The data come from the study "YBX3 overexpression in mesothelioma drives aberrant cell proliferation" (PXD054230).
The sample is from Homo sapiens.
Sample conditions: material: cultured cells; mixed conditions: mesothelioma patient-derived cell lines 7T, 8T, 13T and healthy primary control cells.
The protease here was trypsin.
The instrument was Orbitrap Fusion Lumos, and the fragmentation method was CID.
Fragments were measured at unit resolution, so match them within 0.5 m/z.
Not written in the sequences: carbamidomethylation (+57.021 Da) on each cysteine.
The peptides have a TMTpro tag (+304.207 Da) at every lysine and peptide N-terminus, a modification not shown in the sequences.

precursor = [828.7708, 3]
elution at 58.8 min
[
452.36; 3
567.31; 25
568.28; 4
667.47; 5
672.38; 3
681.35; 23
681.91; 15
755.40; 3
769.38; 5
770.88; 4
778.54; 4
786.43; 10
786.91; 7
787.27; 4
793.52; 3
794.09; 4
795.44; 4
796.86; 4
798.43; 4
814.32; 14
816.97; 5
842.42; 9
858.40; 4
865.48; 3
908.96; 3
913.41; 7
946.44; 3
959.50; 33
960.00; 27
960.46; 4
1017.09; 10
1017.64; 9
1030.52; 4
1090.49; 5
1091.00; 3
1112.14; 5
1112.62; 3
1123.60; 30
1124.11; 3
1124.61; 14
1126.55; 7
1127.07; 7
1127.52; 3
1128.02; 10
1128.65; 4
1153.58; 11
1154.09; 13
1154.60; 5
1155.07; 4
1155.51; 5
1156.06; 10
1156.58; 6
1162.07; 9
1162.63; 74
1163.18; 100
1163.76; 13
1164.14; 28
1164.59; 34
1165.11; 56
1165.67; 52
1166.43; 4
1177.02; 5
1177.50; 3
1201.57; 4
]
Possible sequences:
1. FDTTCKPLASTTQYSR: 99%
Modified residues: only the fixed ones | Calculated monoisotopic mass: 2483.2976 Da | Intensity explained: 24% | Backbone bonds with an ion: 12 of 15 | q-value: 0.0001 | Protein match: Myoferlin (MYOF, Q9NZM1) | Protein positions: 606-621 | Organism: Homo sapiens | Neutral mass: 2483.291 Da | Stretches of unproven order: P7-L8, T11-Q13
Interpreted peaks: 959.50 (y14++), 1123.60 (y10), 567.31 (b2), 681.35 (b6++), 786.43 (b8++), 1156.06 (b15++), 1017.09 (y15++), 842.42 (y7), 913.41 (y8), 769.38 (b4), 1112.14 (b14++), 1030.52 (b13++), 568.28 (b2 isotope), 778.54 (y11++), 452.36 (b1), 755.40 (y6), 908.96 (y13++), 865.48 (b10++)